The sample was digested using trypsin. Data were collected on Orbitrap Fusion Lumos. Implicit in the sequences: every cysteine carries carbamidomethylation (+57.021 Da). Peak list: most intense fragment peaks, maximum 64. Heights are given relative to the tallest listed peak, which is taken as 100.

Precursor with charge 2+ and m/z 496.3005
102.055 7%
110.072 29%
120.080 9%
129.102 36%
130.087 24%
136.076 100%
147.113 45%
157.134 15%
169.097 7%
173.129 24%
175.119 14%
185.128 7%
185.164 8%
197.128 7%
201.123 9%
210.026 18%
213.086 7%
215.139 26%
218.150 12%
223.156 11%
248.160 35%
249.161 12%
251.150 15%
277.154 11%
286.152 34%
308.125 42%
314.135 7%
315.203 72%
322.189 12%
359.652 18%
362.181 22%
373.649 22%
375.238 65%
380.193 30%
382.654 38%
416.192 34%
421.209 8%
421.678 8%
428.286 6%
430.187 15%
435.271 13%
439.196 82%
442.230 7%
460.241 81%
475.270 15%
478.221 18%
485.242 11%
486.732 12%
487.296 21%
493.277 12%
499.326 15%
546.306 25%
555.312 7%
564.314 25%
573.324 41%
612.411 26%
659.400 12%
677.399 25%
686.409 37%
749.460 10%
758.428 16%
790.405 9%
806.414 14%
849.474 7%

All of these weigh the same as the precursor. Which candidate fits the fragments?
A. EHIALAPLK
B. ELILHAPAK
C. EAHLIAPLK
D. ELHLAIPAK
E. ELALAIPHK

Pick D, ELHLAIPAK. b and y ions matched to peaks: 5 for A, 6 for B, 3 for C, 12 for D and 3 for E.

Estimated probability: 99%
Fragment annotation:
m/z 147.113: y1+
m/z 218.150: y2+
m/z 315.203: y3+
m/z 428.286: y4+
m/z 499.326: y5+
m/z 612.411: y6+
m/z 749.460: y7+
m/z 375.238: y7++
m/z 380.193: b3+
m/z 493.277: b4+
m/z 564.314: b5+
m/z 677.399: b6+
m/z 129.102: y1-H2O+
m/z 130.087: y1-NH3+
m/z 201.123: y2-NH3+
m/z 362.181: b3-H2O+
m/z 475.270: b4-H2O+
m/z 546.306: b5-H2O+
m/z 102.055: a1+
m/z 215.139: a2+
m/z 487.296: parent-H2O++
m/z 322.189: HLA internal
m/z 435.271: LHLA internal
m/z 110.072: immonium H